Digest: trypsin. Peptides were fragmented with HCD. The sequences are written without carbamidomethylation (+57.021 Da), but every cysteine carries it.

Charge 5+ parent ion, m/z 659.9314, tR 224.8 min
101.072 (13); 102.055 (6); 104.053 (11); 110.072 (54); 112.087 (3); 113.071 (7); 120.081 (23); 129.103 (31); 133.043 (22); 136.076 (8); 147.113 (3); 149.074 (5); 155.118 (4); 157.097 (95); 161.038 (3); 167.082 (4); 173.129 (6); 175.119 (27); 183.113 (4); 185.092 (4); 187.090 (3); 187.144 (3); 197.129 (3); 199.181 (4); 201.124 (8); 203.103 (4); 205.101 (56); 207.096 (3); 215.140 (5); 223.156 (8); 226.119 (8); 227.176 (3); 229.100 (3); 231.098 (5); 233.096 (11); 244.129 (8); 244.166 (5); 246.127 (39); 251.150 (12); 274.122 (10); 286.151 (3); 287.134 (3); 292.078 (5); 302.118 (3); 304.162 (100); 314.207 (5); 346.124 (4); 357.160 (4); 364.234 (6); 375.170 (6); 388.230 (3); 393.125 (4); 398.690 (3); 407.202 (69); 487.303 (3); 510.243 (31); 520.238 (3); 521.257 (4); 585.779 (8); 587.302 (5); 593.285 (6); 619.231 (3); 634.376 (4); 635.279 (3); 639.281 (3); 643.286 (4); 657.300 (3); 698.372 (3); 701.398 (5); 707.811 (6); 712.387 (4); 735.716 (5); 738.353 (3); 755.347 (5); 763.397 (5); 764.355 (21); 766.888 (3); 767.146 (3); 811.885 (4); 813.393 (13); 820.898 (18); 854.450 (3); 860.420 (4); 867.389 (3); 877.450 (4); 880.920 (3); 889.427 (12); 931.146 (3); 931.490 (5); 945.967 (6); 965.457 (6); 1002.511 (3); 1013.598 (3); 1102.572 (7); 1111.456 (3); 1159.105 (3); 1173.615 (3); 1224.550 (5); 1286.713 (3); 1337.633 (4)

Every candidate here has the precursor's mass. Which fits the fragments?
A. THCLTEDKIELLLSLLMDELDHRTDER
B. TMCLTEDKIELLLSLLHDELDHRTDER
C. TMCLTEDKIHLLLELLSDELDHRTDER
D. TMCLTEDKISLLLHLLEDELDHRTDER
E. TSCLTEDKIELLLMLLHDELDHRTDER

D: TMCLTEDKISLLLHLLEDELDHRTDER.

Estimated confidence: high, 99%
Interpreted peaks:
y1: 175.119
y2: 304.162
y4: 520.238
y5+++: 226.119
y6: 813.393
y6++: 407.202
y8++: 521.257
y9++: 585.779
y10++: 643.286
y11++: 707.811
y12++: 764.355
y13++: 820.898
y14++: 889.427
y14+++: 593.285
y15++: 945.967
y16++: 1002.511
y18++: 1102.572
y19++: 1159.105
b2: 233.096
b3: 393.125
y2-H2O: 286.151
y2-NH3: 287.134
y6-NH3++: 398.690
y12-H2O++: 755.347
y13-H2O++: 811.885
y14-NH3++: 880.920
a2: 205.101
int(IS-CO): 173.129
int(IS-H2O): 183.113
int(LT-CO): 187.144
int(LT-H2O): 197.129
int(LL-CO): 199.181
int(IS): 201.124
int(TE-CO): 203.103
int(LT): 215.140
int(LH-CO): 223.156
int(LL): 227.176
int(TE): 231.098
int(DK): 244.129
int(CL-CO): 246.127
int(LH): 251.150
int(CL): 274.122
int(MC): 292.078
int(ISL): 314.207
int(TED): 346.124
int(CLT-H2O): 357.160
int(LLH): 364.234
int(CLT): 375.170
int(DHRT): 510.243
imm E: 102.055
imm M: 104.053
imm H: 110.072
imm R-NH3: 112.087
imm C(cam): 133.043